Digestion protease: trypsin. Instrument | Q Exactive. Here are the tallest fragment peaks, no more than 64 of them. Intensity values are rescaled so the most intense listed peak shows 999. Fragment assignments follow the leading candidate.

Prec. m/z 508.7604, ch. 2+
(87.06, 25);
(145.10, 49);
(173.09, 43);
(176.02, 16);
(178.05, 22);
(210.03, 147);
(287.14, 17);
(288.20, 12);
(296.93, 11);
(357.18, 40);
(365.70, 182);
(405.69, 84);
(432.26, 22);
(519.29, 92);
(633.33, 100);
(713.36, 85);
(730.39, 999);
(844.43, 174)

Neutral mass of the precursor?
That works out to 1015.506 Da: (m/z − 1.00728) × 2.

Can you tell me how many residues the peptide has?
It contains 10 residues.

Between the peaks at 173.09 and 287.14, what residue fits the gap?
Subtraction gives 114.05, which matches the residue mass of asparagine (N) (114.04).

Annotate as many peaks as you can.
288.20: y2 +LR
432.26: y4 +GS
519.29: y5 +S
633.33: y6 +N
730.39: y7 +P
365.70: y7++
844.43: y8 +N
173.09: b2 +TA
287.14: b3 +N
713.36: y7-NH3
357.18: y7-NH3++
145.10: a2
87.06: imm N

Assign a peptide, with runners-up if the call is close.
TANPNSGSLR
ID confidence: confident

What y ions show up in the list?
y2, y4, y5, y6, y7 and y8.

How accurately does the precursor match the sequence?
The error is +1.5 ppm relative to the theoretical m/z of 508.7596.

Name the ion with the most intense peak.
It is y7 at m/z 730.39: the last 7 residues (PNSGSLR), charge 1+.